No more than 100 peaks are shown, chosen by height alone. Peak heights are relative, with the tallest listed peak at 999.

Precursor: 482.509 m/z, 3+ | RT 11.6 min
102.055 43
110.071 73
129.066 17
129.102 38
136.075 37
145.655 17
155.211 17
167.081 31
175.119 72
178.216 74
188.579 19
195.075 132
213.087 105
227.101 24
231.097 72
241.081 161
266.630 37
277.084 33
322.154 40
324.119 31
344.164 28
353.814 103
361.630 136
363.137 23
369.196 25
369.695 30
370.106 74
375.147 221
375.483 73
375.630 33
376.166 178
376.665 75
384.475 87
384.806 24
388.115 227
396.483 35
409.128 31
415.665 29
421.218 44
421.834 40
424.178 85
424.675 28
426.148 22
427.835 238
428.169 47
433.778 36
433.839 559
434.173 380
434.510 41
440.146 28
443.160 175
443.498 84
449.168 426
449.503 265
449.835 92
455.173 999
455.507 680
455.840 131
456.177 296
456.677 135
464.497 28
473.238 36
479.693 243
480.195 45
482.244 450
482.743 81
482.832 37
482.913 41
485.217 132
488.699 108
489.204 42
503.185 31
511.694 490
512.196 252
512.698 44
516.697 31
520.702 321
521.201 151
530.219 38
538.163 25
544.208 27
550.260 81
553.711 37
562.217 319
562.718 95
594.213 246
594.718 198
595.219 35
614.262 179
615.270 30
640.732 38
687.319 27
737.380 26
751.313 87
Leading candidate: EEM(ox)EC(cam)HEYM(ox)R - confident
Formula: C56H84N16O23S3; Share of listed intensity explained: 35%; Neutral mass: 1444.505 Da; Residues the ladder does not order: E4-C5
Assigned peaks: y7-H2O^2 = 511.694 | y7^2 = 520.702 | y8-CH4SO^2 = 562.217 | y7-H2O^2 M+1 = 512.196 | y8^2 = 594.213 | b3-H2O = 388.115 | y8^2 M+1 = 594.718 | y4 = 614.262 | y5^2 = 376.166 | b2-H2O = 241.081 | y7^2 M+1 = 521.201 | y3 = 485.217 | y7-CH4SO^2 = 488.699 | y8-CH4SO^2 M+1 = 562.718 | y5 = 751.313 | y4-CH4SO = 550.260 | y5^2 M+1 = 376.665 | Imm-H = 110.071 | y1 = 175.119 | a2 = 231.097 | y7-H2O^2 M+2 = 512.698 | y3-CH4SO = 421.218 | a1 = 102.055 | y7-CH4SO^2 M+1 = 489.204 | y2 = 322.154 | Imm-Y = 136.075 | y8^2 M+2 = 595.219 | y8^3 = 396.483 | y4 M+1 = 615.270 | y5-CH4SO^2 = 344.164 | internal EYM(ox) = 440.146 | y5-CH4SO = 687.319

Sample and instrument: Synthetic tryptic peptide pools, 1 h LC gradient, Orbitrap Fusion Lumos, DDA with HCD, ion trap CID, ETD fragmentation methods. Recorded for this sample: run type: standard; material: synthetic tryptic peptide pool. MS2 fragmentation method: HCD. The peptides are synthetic standards.